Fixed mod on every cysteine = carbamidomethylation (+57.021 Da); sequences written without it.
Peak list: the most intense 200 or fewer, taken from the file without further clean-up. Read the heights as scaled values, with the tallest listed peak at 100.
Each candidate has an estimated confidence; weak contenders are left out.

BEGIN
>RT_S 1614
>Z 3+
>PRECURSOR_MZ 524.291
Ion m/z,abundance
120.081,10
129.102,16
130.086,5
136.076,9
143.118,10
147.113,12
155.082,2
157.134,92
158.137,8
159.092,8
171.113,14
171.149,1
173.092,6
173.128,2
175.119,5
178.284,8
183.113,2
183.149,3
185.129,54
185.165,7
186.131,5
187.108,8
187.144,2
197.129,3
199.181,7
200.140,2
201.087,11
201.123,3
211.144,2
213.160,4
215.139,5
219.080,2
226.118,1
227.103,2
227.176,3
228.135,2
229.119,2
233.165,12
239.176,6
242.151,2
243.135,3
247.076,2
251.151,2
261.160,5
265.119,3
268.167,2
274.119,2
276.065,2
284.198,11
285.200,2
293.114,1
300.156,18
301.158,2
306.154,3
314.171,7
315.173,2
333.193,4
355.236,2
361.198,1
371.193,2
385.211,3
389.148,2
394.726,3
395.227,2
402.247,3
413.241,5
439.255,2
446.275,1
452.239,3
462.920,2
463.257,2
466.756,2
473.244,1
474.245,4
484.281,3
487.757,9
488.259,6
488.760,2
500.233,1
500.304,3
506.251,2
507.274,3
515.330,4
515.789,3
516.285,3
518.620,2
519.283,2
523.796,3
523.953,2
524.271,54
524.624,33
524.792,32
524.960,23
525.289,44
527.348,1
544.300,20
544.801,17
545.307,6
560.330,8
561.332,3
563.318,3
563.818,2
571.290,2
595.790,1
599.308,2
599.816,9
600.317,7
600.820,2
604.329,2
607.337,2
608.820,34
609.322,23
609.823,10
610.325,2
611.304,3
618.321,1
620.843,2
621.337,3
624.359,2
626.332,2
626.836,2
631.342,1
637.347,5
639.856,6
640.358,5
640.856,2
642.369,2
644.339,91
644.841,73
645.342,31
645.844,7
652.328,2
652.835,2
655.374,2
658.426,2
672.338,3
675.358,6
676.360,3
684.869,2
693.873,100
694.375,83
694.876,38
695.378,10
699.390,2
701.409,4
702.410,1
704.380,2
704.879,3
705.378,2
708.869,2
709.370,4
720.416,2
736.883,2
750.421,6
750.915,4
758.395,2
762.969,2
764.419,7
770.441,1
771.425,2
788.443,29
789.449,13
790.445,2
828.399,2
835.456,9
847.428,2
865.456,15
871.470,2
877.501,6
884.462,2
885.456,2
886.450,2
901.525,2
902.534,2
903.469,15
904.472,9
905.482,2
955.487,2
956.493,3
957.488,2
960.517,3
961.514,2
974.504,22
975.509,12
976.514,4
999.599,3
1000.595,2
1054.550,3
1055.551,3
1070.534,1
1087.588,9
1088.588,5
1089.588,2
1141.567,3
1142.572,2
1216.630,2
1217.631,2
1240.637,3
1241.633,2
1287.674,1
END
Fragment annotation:
mz,ion
147.113,y1 +K
333.193,y2 +W
560.330,y4 +RA
675.358,y5 +D
788.443,y6 +L
394.726,y6++
903.469,y7 +D
452.239,y7++
974.504,y8 +A
487.757,y8++
1087.588,y9 +L
544.300,y9++
1216.630,y10 +E
608.820,y10++
1287.674,y11 +A
644.339,y11++
693.873,y12++ +V
462.920,y12+++
750.421,y13++ +L
185.129,b2 +AL
284.198,b3 +V
355.236,b4 +A
484.281,b5 +E
129.102,y1-H2O
130.086,y1-NH3
886.450,y7-NH3
956.493,y8-H2O
599.816,y10-H2O++
684.869,y12-H2O++
157.134,a2
518.620,prec-NH3+++
143.118,internal VA-CO
171.113,internal VA
173.092,internal AE-CO
185.165,internal LV-CO
201.087,internal AE
201.123,internal DL-CO
213.160,internal LV
215.139,internal EL-CO
229.119,internal DL
243.135,internal EL
300.156,internal VAE
314.171,internal AEL
385.211,internal AELA
413.241,internal LVAE
159.092,immonium W
158.137,a2 iso1
186.131,b2 iso1
285.200,b3 iso1
301.158,internal VAE iso1
315.173,internal AEL iso1
395.227,y6++ iso1
463.257,y12+++ iso1
488.259,y8++ iso1
488.760,y8++ iso2
544.801,y9++ iso1
545.307,y9++ iso2
561.332,y4 iso1
600.317,y10-H2O++ iso1
600.820,y10-H2O++ iso2
609.322,y10++ iso1
609.823,y10++ iso2
610.325,y10++ iso3
644.841,y11++ iso1
645.342,y11++ iso2
645.844,y11++ iso3
676.360,y5 iso1
694.375,y12++ iso1
694.876,y12++ iso2
695.378,y12++ iso3
789.449,y6 iso1
790.445,y6 iso2
904.472,y7 iso1
905.482,y7 iso2
957.488,y8-H2O iso1
975.509,y8 iso1
976.514,y8 iso2
1088.588,y9 iso1
1089.588,y9 iso2
1217.631,y10 iso1
Ranked matches: {"ALVAELADLDRAWK": "firm, 99%"}
Formula: C71H115N19O21
Theoretical neutral mass: 1569.8515 Da
Backbone bonds with an ion: 12 of 13
Taxon: Mus musculus
Measured neutral mass: 1569.851 Da
Order not fixed by the main ion series: R11-A12

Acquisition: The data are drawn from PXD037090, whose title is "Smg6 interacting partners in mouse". The sample material stems from Mus musculus. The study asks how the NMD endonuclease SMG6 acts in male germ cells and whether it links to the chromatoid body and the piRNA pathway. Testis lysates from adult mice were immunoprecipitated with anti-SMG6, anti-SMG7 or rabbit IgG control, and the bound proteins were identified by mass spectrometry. Recorded for this sample: material: chromatoid body from testis; genotype: control (Smg6 floxed, Ngn3-Cre negative); extract: DDX4 immunoprecipitation (chromatoid body isolation). Digestion enzyme: trypsin. Fragment spectra were generated by HCD and measured on LTQ Orbitrap Elite.